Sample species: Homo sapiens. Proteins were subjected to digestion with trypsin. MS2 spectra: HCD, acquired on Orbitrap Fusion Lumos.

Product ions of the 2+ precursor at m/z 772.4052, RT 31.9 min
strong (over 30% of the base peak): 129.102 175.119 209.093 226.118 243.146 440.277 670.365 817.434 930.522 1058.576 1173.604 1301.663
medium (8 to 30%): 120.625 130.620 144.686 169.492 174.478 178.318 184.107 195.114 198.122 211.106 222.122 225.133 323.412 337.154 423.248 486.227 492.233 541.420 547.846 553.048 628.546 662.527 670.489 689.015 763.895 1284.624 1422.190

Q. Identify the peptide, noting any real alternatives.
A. NKQDQLFTEHKR (prob. 0.99)

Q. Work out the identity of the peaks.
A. 175.12 [y1] | 440.28 [y3] | 670.37 [y5] | 817.43 [y6] | 930.52 [y7] | 1058.58 [y8] | 1173.60 [y9] | 1301.66 [y10] | 243.15 [b2] | 486.23 [b4] | 423.25 [y3-17] | 225.13 [b2-18] | 226.12 [b2-17] | 763.90 [precursor-17(2+)]

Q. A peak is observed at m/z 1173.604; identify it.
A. The ion at m/z 1173.604 is y9, corresponding to the last 9 residues (DQLFTEHKR), charge 1+.

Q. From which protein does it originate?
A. GATOR2 complex protein WDR24 (WDR24, Q96S15), residues 110 to 121.